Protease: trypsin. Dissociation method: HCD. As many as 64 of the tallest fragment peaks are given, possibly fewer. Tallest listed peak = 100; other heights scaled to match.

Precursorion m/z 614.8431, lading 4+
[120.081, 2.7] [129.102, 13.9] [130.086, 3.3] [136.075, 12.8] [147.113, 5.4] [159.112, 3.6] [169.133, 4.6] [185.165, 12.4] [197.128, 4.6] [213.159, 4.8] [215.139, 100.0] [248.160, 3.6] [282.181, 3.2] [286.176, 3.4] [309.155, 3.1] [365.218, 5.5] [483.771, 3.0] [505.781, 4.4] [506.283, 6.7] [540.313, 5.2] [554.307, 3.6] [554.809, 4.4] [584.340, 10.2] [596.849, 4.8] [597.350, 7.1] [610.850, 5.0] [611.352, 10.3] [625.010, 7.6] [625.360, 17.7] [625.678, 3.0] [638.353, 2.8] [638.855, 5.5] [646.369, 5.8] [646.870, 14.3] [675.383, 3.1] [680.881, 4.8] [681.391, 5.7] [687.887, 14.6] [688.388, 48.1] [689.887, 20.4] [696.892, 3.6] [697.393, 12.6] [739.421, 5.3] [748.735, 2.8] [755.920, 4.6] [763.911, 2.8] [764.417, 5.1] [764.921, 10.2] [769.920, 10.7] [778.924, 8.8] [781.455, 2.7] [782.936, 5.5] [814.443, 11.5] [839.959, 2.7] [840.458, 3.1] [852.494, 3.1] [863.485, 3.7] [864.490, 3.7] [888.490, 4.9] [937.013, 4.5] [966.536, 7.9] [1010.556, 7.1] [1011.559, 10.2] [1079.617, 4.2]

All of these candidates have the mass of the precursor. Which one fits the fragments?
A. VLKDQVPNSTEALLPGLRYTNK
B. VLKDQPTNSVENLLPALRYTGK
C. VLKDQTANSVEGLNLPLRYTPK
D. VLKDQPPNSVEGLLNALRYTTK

Best fit: D
Counting the matched b and y ions gives 9 for A, 9 for B, 7 for C and 21 for D.

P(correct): 99%
Peak assignments:
689.887,y12++
625.360,y11++
129.102,y1-H2O
136.075,imm Y
185.165,a2
584.340,b5
966.536,y8
625.010,y17+++
681.391,b6
782.936,y14++
147.113,y1
739.421,y13++
540.313,y9++
888.490,y16++
680.881,y12-H2O++
596.849,y10++
213.159,b2
937.013,y17++
1079.617,y9
248.160,y2
130.086,y1-NH3
852.494,y7
309.155,internal PPN
840.458,y15++ M+1
483.771,y8++
748.735,y20+++
781.455,y6
839.959,y15++